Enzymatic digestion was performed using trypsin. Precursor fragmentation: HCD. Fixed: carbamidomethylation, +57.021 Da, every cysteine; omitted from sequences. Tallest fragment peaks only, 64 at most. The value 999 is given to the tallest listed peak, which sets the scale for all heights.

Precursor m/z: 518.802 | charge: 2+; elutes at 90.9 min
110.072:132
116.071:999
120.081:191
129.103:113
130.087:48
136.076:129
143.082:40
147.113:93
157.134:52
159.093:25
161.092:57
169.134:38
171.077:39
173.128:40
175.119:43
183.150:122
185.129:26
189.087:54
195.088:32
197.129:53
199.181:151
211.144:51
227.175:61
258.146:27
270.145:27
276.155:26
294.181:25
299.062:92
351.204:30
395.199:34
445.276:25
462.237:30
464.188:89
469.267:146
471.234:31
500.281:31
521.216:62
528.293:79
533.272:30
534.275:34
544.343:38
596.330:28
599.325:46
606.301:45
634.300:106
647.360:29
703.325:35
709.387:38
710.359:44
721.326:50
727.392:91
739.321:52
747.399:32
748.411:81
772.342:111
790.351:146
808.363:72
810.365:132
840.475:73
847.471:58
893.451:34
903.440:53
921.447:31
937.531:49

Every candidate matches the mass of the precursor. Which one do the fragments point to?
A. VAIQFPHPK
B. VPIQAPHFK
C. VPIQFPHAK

(B)
Number of matched b and y ions: 3 for A, 9 for B and 7 for C.

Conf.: very high
Identified fragments:
120.081 imm. F
469.267 y8 2+
110.072 imm. H
129.103 y1-H2O
147.113 y1
727.392 y6
528.293 y4
840.475 y7
197.129 b2
937.531 y8
130.087 y1-NH3
599.325 y5
710.359 y6-NH3
169.134 a2
294.181 y2